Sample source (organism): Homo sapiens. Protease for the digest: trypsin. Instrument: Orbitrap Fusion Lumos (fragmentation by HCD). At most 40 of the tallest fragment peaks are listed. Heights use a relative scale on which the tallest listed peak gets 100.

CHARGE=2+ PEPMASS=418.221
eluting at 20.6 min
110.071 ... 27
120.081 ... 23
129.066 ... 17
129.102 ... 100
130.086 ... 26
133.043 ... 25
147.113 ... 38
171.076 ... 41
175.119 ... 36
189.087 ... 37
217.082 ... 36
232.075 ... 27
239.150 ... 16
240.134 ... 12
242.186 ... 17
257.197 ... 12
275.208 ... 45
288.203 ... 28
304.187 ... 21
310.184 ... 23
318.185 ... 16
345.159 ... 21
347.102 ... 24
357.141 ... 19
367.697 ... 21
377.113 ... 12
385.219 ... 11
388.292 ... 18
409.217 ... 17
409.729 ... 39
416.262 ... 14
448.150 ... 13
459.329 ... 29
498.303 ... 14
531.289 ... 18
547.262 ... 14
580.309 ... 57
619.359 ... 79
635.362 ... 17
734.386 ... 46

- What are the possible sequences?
  TDC[+57.0215]AIKK - 0.99

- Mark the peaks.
  y1-18 at 129.102, y1-17 at 130.086, imm(C(cam)) at 133.043, y1 at 147.113, a2 at 189.087, b2 at 217.082, y2-18 at 257.197, y2 at 275.208, y5(2+) at 310.184, internal-C[+57.0215]AI at 345.159, internal-DC[+57.0215]A at 347.102, y6(2+) at 367.697, b3 at 377.113, y3 at 388.292, prec-18(2+) at 409.217, b4 at 448.150, y4 at 459.329, y5 at 619.359, y6 at 734.386